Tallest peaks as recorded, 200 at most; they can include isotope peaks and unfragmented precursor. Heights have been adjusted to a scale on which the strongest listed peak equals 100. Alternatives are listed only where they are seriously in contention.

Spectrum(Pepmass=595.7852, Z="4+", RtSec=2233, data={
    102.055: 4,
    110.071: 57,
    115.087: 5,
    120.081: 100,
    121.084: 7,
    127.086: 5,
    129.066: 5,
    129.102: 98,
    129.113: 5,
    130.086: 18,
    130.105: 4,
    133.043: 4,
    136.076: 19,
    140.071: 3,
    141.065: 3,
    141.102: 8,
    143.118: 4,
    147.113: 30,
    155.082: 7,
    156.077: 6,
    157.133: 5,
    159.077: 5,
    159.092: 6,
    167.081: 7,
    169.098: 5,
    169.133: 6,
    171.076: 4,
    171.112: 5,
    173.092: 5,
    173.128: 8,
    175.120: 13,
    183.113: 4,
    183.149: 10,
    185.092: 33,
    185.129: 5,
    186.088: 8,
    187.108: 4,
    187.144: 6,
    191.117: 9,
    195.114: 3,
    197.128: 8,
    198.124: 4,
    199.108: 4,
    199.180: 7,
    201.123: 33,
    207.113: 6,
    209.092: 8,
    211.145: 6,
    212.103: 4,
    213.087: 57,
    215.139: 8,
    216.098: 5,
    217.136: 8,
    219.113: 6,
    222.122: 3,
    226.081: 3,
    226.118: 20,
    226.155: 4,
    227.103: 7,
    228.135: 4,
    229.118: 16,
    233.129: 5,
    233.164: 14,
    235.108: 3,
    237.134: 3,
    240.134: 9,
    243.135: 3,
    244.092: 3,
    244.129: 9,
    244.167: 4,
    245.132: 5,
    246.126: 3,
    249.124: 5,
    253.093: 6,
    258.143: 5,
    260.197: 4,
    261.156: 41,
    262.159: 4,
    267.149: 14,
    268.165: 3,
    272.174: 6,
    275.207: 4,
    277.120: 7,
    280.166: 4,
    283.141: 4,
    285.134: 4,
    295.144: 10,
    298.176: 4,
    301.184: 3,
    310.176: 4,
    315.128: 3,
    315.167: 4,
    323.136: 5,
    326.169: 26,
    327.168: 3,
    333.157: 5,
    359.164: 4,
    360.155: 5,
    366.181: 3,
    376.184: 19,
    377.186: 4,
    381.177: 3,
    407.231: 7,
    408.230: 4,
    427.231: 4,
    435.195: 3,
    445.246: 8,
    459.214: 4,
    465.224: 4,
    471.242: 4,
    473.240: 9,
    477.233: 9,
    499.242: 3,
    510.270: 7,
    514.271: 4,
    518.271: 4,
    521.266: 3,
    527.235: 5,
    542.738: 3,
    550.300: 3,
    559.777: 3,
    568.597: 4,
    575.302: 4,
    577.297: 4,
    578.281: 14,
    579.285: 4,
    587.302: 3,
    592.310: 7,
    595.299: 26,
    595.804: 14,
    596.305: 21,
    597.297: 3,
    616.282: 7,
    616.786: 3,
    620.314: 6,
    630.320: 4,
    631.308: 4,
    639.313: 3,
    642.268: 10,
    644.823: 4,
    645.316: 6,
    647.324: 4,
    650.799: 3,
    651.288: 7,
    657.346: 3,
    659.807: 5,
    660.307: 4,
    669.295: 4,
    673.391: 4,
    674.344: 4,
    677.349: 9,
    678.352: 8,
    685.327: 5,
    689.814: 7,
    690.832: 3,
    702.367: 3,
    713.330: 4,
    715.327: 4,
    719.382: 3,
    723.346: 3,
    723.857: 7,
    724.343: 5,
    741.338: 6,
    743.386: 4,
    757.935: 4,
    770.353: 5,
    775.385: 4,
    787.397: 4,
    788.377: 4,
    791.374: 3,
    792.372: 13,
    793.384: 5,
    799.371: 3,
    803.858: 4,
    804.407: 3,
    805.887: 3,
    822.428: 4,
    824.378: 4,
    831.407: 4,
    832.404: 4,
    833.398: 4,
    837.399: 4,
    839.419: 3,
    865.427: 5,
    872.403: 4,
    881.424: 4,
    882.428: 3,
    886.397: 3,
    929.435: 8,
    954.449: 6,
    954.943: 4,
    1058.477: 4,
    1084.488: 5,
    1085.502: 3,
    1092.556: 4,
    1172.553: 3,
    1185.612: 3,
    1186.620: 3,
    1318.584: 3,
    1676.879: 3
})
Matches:
- PDLFFANEKGANFHDVTTDNK [99%]
Modified residues: none
Elemental formula: C106H154N28O35
Measured neutral mass: 2379.112 Da
Ion assignments: 102.055 -> imm E; 110.071 -> imm H; 120.081 -> imm F; 121.084 -> imm F iso1; 129.066 -> int(GA); 129.102 -> y1-18; 130.086 -> y1-17; 130.105 -> y1-18 iso1; 147.113 -> y1; 173.128 -> int(VT-28); 183.113 -> int(VT-18); 185.092 -> a2; 186.088 -> int(AN); 191.117 -> int(FA-28); 201.123 -> int(VT); 213.087 -> b2; 216.098 -> int(NE-28); 219.113 -> int(FA); 226.081 -> int(NE-18); 229.118 -> int(DL); 244.092 -> int(NE); 244.129 -> y2-17; 253.093 -> int(HD); 261.156 -> y2; 262.159 -> y2 iso1; 267.149 -> int(FF-28); 285.134 -> int(FH); 295.144 -> int(FF); 298.176 -> a3; 315.167 -> int(EKG); 326.169 -> b3; 333.157 -> int(FAN); 366.181 -> int(FFA); 376.184 -> y3; 377.186 -> y3 iso1; 408.230 -> int(LFF); 445.246 -> a4; 459.214 -> y4-18; 465.224 -> y8(2+); 473.240 -> b4; 477.233 -> y4; 568.597 -> b15(3+); 578.281 -> y5; 579.285 -> y5 iso1; 620.314 -> b5; 650.799 -> y12-18(2+); 651.288 -> y12-17(2+); 659.807 -> y12(2+); 660.307 -> y12(2+) iso1; 677.349 -> y6; 723.346 -> y19(3+); 723.857 -> y13(2+); 788.377 -> y14(2+); 792.372 -> y7; 872.403 -> y16-17(2+); 929.435 -> y8; 954.449 -> y17(2+); 954.943 -> y17(2+) iso1; 1172.553 -> y10-18

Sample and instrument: Recorded for this sample: run type: standard. Fragmentation type: HCD. Material: synthetic peptides.